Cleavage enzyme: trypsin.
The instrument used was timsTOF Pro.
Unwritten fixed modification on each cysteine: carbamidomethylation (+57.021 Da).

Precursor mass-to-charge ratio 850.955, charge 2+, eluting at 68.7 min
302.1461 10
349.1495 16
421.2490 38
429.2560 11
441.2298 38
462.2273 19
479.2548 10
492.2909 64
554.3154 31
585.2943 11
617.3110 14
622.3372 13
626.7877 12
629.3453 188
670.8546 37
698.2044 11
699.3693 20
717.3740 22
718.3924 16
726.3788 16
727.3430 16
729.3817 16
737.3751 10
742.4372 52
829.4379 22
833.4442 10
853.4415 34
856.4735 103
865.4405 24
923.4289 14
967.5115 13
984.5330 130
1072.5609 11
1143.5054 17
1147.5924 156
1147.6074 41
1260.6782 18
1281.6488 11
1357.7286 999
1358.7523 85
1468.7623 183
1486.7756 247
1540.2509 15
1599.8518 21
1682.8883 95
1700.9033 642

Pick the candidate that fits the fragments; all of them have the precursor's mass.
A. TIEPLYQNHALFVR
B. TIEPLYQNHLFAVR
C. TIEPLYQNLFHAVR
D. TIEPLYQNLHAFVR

Best fit: D
Tally of matched b and y ions: 12 for A, 12 for B, 13 for C and 15 for D.

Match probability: 0.99
Marked peaks: y11 = 1357.7286, precursor = 1700.9033, y12 = 1486.7756, y5 = 629.3453, y12-18 = 1468.7623, y8 = 984.5330, y7 = 856.4735, y4 = 492.2909, y6 = 742.4372, y9 = 1147.6074, y3 = 421.2490, b4 = 441.2298, y11-17^2 = 670.8546, b5 = 554.3154, b6 = 717.3740, y13 = 1599.8518, b6-18 = 699.3693, y10 = 1260.6782, y10-17^2 = 622.3372, y8-17 = 967.5115, b9 = 1072.5609